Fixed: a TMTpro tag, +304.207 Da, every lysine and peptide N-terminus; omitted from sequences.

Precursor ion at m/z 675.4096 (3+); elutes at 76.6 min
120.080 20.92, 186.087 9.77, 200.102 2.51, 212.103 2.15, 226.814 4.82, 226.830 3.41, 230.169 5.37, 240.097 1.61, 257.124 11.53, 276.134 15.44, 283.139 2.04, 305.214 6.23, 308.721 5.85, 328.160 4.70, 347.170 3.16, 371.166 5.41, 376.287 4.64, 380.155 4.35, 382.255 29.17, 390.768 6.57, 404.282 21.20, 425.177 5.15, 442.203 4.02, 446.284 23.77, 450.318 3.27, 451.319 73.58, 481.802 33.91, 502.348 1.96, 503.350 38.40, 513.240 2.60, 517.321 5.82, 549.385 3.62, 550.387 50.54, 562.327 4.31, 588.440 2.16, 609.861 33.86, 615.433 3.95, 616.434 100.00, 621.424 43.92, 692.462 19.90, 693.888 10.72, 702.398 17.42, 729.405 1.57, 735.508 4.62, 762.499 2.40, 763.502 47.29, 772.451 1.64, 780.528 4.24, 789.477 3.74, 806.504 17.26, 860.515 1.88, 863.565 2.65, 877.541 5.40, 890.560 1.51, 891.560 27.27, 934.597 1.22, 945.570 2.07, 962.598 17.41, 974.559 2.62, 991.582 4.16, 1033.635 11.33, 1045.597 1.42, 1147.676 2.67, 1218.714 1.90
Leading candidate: VVLFQAANANAAVK
Estimated probability: 99%
Monoisotopic mass: 2023.2075 Da
Share of listed intensity explained: 72%
Bonds covered: 13 of 13
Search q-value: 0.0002
From protein: DUF4288 domain-containing protein (Bd1363, Q6MN97)
Protein positions: 37-50
Taxon: Bdellovibrio bacteriovorus
Order not shown by the fragments: none
Matched peaks:
b(3): 616.434
y(1): 451.319
y(2): 550.387
b(4): 763.502
y(3): 621.424
b(2): 503.350
b(5): 891.560
b(1): 404.282
immonium F: 120.080
y(4): 692.462
b(6): 962.598
y(5): 806.504
int. FQ: 276.134
int. AAN: 257.124
b(7): 1033.635
int. AN: 186.087
tag ion: 305.214
int. ANAN: 371.166
y(6): 877.541
int. AANA: 328.160
a(1): 376.287
a(4): 735.508
y(7): 991.582
y(5)-NH3: 789.477
int. FQA: 347.170
b(8): 1147.676
a(5): 863.565
y(7)-NH3: 974.559
int. QA: 200.102
a(3): 588.440
b(6)-NH3: 945.570
b(9): 1218.714
y(6)-NH3: 860.515
y(8)-NH3: 1045.597
a(6): 934.597

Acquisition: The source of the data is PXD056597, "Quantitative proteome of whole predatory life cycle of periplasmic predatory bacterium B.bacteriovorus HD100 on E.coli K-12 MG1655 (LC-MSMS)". The sample analysed here came from Bdellovibrio bacteriovorus HD100. Experimental condition: strain: HD100 and K-12 MG1655; material: cell pellet; genotype: wild type; medium: Ca/HEPES buffer. Enzyme: trypsin. The data come from Orbitrap Fusion Lumos.